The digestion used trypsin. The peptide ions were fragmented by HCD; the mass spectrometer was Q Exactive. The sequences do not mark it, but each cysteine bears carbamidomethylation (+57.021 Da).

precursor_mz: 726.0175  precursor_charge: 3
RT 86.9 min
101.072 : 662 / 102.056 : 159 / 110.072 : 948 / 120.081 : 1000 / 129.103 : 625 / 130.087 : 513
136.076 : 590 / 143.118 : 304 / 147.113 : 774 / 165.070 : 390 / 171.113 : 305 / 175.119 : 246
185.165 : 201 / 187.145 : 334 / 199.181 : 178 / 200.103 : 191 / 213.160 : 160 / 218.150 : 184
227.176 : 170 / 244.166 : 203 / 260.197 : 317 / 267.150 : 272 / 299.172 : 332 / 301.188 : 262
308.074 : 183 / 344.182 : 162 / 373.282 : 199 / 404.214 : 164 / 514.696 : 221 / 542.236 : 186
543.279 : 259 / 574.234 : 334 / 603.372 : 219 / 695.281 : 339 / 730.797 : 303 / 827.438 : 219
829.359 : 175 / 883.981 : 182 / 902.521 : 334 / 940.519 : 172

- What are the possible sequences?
  M(+15.99)CNFHHQGFVDAITELLK
Reliability: confident, 99%

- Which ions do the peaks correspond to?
  120.08 (imm. F), 110.07 (imm. H), 147.11 (y1), 101.07 (imm. Q), 129.10 (y1-H2O), 130.09 (y1-NH3), 695.28 (b11 2+), 187.15 (y3 2+), 902.52 (y8), 260.20 (y2), 730.80 (b12 2+), 514.70 (b8 2+), 603.37 (y5), 373.28 (y3), 308.07 (b2), 199.18 (int. LL-CO), 227.18 (int. LL), 344.18 (int. ITE), 102.06 (imm. E)

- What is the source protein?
  Exocyst complex component 6 (EXOC6, Q8TAG9), residues 65 to 82.